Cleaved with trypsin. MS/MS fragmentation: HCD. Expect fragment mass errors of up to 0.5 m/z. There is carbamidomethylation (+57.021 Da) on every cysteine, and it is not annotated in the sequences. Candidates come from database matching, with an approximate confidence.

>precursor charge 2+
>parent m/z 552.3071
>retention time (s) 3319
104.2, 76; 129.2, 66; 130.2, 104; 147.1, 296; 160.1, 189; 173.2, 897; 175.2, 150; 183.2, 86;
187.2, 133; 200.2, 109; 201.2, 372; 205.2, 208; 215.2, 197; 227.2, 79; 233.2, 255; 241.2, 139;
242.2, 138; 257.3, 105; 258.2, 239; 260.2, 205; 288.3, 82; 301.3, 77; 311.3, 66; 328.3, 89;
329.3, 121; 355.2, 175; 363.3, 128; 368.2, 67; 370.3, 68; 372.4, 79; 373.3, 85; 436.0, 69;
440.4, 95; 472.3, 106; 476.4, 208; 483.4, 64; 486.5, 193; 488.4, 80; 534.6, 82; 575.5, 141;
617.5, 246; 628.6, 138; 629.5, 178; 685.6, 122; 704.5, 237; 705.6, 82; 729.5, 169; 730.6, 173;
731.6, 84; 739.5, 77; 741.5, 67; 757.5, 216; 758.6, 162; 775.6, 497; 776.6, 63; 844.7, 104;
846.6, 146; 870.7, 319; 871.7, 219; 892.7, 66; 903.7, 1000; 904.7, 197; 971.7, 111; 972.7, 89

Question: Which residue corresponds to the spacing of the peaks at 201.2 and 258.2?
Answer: gap=57.0; residue=glycine (G); residue mass=57.0

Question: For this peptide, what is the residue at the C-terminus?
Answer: Arginine, R.

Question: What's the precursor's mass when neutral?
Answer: The expression (m/z − 1.00728) × 2 evaluates to 1102.600 Da.

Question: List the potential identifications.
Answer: SLGAAEVLSTR (confident, 99%)

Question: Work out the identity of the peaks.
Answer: 173.2 (a2), 175.2 (y1), 183.2 (b2-H2O), 201.2 (b2), 258.2 (b3), 288.3 (y5 2+), 301.3 (a4), 311.3 (b4-H2O), 329.3 (b4), 363.3 (y3), 476.4 (y4), 575.5 (y5), 704.5 (y6), 705.6 (y6 M+1), 741.5 (b8), 757.5 (y7-H2O), 775.6 (y7), 776.6 (y7 M+1), 846.6 (y8), 903.7 (y9), 904.7 (y9 M+1)

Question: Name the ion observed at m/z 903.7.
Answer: Identity of m/z 903.7: y9 - the last 9 residues (GAAEVLSTR), charge 1+.

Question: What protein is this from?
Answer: Polysaccharide pyruvyl transferase domain-containing protein (DR_0161, Q9RXZ3), residues 218 to 228.

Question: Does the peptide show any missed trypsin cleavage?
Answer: Zero missed sites.